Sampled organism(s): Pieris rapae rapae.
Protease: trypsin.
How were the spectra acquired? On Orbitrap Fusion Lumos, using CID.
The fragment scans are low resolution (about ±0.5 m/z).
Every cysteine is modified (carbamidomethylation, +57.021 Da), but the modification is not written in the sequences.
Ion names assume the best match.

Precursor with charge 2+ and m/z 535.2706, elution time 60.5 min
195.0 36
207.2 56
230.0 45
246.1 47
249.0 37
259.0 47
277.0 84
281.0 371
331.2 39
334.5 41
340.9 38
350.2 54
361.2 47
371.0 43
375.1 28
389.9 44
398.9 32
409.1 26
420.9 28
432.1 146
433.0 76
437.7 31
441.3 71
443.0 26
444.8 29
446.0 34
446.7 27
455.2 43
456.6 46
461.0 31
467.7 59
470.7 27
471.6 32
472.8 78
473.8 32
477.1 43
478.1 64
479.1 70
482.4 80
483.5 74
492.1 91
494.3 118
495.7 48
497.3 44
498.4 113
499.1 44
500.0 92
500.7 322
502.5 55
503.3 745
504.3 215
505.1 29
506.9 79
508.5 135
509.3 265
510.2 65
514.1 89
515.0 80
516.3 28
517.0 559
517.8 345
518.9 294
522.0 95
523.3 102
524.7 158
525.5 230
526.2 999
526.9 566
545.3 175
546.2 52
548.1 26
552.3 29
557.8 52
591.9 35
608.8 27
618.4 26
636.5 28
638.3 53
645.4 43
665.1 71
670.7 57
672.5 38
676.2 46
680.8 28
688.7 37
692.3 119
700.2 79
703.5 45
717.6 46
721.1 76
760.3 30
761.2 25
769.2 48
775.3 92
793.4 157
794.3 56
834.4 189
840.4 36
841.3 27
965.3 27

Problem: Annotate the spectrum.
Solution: 246.1 [y2 +AR]; 432.1 [y4 +SV]; 545.3 [y5 +L]; 692.3 [y6 +F]; 793.4 [y7 +T]; 277.0 [b2 +M[+15.9949]E]; 638.3 [b5 +TFL]; 775.3 [y7-18]; 259.0 [b2-18]; 249.0 [a2]; 526.2 [precursor-18^2+]; 546.2 [y5 13C]; 794.3 [y7 13C]

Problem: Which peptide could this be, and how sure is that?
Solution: M[+15.9949]ETFLSVAR
Conf.: fairly high, 90%

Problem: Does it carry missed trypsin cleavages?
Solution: No, none.